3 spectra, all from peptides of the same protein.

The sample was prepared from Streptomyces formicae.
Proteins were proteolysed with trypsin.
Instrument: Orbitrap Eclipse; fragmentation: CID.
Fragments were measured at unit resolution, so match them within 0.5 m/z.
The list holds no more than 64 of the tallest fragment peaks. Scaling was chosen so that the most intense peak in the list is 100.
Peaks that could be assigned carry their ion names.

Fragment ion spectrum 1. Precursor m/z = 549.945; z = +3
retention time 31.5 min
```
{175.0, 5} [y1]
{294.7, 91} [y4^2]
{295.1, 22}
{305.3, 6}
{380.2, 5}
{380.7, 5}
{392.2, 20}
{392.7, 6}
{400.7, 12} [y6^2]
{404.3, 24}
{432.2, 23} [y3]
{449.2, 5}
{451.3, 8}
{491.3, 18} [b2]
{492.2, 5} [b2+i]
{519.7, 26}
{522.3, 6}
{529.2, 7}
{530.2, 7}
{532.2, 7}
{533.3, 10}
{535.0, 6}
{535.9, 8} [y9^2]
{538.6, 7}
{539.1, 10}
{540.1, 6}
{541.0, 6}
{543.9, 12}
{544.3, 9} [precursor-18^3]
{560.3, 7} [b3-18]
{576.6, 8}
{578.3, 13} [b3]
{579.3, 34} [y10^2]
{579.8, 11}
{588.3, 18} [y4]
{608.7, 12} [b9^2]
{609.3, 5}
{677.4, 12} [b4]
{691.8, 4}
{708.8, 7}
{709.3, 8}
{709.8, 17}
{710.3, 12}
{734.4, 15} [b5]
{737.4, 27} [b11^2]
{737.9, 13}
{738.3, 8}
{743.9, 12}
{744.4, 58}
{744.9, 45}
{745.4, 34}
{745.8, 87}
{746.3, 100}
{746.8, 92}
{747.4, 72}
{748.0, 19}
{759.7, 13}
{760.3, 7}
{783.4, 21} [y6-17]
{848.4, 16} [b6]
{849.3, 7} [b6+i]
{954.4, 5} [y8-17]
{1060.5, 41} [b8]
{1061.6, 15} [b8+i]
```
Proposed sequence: [TMTpro]-GESVGNPDRPC[Carbamidomethyl]R
Estimated probability: 0.99

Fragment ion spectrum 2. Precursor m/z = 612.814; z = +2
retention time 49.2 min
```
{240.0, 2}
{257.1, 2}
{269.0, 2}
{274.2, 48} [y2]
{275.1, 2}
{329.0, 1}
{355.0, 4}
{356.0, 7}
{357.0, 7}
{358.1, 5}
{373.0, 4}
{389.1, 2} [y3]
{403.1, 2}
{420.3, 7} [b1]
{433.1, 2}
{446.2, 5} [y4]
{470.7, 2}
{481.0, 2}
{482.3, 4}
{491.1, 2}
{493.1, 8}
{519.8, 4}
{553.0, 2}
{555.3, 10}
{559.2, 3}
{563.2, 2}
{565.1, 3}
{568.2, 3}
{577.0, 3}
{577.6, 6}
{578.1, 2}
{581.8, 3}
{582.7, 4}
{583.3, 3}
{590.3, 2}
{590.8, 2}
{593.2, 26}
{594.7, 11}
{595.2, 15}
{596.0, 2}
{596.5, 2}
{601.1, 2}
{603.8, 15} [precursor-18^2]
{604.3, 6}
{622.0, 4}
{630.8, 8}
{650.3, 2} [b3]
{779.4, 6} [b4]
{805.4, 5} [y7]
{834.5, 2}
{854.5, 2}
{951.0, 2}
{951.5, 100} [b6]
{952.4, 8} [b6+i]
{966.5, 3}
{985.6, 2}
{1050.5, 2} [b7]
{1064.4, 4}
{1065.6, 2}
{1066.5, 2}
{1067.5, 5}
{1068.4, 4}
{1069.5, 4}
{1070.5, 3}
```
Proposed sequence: [TMTpro]-DMVEGDVR
Estimated probability: 0.99

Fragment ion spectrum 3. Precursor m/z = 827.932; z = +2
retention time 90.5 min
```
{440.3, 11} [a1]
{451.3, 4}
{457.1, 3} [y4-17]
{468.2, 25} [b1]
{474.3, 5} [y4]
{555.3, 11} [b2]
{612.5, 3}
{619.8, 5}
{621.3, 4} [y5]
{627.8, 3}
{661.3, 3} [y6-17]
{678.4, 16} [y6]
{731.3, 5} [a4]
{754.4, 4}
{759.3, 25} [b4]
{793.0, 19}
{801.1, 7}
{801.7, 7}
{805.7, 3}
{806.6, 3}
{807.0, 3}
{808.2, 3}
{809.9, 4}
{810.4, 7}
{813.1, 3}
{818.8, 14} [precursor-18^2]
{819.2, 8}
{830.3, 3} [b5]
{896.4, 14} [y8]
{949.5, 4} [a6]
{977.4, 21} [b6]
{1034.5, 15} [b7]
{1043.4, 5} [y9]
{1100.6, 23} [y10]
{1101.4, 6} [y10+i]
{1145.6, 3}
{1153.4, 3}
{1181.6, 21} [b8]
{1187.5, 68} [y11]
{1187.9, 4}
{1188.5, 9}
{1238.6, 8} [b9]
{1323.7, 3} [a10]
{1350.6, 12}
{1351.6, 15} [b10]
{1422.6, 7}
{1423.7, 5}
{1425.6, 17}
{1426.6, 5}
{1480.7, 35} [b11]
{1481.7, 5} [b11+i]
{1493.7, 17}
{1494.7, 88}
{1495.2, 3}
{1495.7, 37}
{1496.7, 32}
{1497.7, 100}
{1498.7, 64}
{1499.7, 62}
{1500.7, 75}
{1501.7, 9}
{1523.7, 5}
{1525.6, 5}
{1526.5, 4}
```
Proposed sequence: [TMTpro]-YSGFAFGFGIER
Estimated probability: 0.99

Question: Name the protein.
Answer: Phenylalanine--tRNA ligase alpha subunit (pheS, A0ABY3WU66).

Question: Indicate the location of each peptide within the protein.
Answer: GESVGNPDRPCR (302-313), YSGFAFGFGIER (344-355), DMVEGDVR (368-375).

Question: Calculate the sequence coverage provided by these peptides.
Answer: Residue count: 32 covered of 384 total (8%).